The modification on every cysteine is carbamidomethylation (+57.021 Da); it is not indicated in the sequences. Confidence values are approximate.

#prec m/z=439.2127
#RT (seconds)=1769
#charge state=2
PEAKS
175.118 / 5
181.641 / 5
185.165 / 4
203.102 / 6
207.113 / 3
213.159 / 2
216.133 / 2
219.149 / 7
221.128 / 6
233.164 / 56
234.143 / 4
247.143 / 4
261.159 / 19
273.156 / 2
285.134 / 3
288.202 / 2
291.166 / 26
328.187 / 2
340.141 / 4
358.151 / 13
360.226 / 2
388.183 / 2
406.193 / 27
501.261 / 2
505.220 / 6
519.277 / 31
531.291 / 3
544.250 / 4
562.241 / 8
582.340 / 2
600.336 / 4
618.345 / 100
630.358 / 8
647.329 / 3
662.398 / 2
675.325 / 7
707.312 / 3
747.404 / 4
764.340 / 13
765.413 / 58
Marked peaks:
203.10	y2+
544.25	y5+
647.33	a6+
675.33	b6+
707.31	y6+
764.34	y7+
Possible identities:
- LGYHFGPS (confidence 0.80)
Neutral mass: 876.411 Da

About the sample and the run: Sample from Saccharomyces cerevisiae. Experimental condition: strain: BY4741; material: isolated vacuoles; genotype: wild type; time: stationary phase. The proteins were cleaved with trypsin. Fragmentation by HCD; spectra measured on Orbitrap Eclipse.